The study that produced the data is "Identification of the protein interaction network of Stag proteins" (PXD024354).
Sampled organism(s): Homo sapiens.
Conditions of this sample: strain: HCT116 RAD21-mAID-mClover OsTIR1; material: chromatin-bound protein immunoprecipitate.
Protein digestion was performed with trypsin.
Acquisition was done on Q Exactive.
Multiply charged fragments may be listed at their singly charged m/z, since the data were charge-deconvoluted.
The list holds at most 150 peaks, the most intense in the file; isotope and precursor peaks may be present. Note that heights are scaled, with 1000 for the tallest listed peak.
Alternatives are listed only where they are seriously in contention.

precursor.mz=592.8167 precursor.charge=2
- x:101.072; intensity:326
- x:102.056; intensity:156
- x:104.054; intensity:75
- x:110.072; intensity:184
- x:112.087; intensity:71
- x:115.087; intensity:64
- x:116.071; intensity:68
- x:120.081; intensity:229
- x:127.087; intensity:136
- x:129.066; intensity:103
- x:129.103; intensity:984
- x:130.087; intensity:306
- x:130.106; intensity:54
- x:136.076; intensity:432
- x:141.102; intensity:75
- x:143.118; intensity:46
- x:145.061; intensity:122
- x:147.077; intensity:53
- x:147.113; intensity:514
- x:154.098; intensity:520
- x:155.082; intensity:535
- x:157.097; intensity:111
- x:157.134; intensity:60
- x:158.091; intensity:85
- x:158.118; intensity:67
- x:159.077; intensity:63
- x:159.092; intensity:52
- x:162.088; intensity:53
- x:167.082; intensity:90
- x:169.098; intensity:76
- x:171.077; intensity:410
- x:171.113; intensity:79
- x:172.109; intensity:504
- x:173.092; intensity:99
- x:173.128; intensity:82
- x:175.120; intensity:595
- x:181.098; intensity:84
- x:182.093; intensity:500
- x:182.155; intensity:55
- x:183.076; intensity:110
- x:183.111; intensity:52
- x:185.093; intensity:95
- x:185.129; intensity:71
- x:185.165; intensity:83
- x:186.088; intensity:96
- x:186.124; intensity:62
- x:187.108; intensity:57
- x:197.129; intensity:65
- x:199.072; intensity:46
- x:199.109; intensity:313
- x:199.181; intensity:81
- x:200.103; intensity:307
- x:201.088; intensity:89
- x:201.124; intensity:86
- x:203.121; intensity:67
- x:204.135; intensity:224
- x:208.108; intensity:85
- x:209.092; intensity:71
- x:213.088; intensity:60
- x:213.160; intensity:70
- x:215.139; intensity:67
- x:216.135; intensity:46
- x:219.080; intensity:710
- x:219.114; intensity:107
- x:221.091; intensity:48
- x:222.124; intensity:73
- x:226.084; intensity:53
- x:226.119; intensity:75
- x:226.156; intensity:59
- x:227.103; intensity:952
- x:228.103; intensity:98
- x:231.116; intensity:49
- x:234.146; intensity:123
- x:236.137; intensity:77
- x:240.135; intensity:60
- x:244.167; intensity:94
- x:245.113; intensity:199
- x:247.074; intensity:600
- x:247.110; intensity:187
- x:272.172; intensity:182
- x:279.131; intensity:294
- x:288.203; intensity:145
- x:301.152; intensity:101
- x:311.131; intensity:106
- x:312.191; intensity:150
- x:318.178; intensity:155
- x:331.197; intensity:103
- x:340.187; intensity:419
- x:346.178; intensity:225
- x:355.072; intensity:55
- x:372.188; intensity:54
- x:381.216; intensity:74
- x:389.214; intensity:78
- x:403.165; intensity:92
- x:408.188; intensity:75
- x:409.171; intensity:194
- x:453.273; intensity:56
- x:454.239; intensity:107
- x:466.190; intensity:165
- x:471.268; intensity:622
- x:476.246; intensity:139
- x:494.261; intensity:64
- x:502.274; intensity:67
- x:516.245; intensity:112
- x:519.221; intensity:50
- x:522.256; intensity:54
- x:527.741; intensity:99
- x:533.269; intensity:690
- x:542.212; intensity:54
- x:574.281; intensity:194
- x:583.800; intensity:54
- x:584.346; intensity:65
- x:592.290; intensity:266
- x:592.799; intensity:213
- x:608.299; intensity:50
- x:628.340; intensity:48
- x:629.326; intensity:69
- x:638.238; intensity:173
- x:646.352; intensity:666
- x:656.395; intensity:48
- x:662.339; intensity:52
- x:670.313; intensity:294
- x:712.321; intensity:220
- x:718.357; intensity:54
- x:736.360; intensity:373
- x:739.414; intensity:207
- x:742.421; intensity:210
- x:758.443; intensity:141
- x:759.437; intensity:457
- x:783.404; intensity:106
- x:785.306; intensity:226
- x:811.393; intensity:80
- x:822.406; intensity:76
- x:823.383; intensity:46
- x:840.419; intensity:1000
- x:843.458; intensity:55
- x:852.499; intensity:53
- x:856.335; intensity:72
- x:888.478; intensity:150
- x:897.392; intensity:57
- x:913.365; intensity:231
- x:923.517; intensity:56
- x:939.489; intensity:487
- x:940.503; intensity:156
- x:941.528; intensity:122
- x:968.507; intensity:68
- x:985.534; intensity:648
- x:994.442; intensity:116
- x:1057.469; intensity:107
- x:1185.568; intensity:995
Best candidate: QAPEILGSANGK - confident
Molecular formula: C50H85N15O18 | Calculated mass: 1183.6197 Da | Matched intensity: 30% | Bond coverage: 10 of 11 | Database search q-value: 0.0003 | From protein: Histone-lysine N-methyltransferase NSD2 (NSD2, O96028)
Fragment ions: 101.072 -> a1, 102.056 -> Imm-E, 129.103 -> y1-H2O, 130.087 -> y1-NH3, 130.106 -> y1-H2O isotope, 147.113 -> y1, 172.109 -> a2, 182.093 -> b2-H2O, 183.076 -> b2-NH3, 186.124 -> y2-H2O, 187.108 -> y2-NH3, 200.103 -> b2, 204.135 -> y2, 301.152 -> y3-NH3, 318.178 -> y3, 340.187 -> int PEI, 372.188 -> y4-NH3, 389.214 -> y4, 408.188 -> b4-H2O, 409.171 -> b4-NH3, 453.273 -> int PEIL, 476.246 -> y5, 516.245 -> y6-NH3, 522.256 -> b5-NH3, 533.269 -> y6, 628.340 -> y7-H2O, 629.326 -> y7-NH3, 646.352 -> y7, 759.437 -> y8, 888.478 -> y9, 968.507 -> y10-NH3, 985.534 -> y10